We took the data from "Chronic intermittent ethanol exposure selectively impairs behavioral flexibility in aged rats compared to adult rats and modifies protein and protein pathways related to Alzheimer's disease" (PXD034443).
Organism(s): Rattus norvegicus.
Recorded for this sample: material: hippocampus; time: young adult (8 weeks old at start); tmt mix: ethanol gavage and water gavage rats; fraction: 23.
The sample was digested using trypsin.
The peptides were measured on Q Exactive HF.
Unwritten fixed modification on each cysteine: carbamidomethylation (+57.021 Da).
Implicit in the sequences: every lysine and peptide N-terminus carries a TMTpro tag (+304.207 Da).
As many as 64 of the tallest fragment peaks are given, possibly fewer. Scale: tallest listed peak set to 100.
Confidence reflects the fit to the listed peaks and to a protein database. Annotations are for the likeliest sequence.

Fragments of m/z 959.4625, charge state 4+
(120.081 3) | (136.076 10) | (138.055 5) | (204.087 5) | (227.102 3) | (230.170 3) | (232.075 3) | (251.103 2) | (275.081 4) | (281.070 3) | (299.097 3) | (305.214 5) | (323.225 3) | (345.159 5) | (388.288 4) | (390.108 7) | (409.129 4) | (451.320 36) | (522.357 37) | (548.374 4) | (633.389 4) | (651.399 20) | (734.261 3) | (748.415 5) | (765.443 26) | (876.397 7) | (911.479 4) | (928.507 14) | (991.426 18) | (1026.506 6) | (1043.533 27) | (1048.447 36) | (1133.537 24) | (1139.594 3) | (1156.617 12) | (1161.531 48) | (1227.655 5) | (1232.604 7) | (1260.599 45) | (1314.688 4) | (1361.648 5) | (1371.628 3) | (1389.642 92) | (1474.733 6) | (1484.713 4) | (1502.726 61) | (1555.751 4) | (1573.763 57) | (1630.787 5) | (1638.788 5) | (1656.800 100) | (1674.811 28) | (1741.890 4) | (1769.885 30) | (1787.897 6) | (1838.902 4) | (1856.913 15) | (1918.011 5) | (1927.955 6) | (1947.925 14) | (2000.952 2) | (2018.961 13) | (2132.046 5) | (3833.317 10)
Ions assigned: y1 +K (451.320), y2 +A (522.357), y3 +E (651.399), y4 +N (765.443), y5 +Y (928.507), y6 +D (1043.533), y7 +L (1156.617), y8 +A (1227.655), y9 +S (1314.688), b4 (876.397), b5 +D (991.426), b6 +G (1048.447), b7 +L (1161.531), b8 +V (1260.599), b9 +E (1389.642), b10 +L (1502.726), b11 +A (1573.763), b12 +T (1674.811), b13 +I (1787.897), b14 +C (1947.925), b15 +A (2018.961), b16 +L (2132.046), y3-H2O (633.389), y4-NH3 (748.415), y5-NH3 (911.479), y6-NH3 (1026.506), y7-NH3 (1139.594), b9-H2O (1371.628), b10-H2O (1484.713), b11-H2O (1555.751), b12-H2O (1656.800), b13-H2O (1769.885), b15-H2O (2000.952), a7 (1133.537), a8 (1232.604), a9 (1361.648), a10 (1474.733), internal CA (232.075), internal CN (275.081), internal ICA (345.159), internal CND (390.108), immonium Y (136.076), tag ion (305.214)
Peptide: CHQ(-17.03)YDGLVELATICALCNDSALDYNEAK
Conf.: 0.70
Neutral mass: 3833.821 Da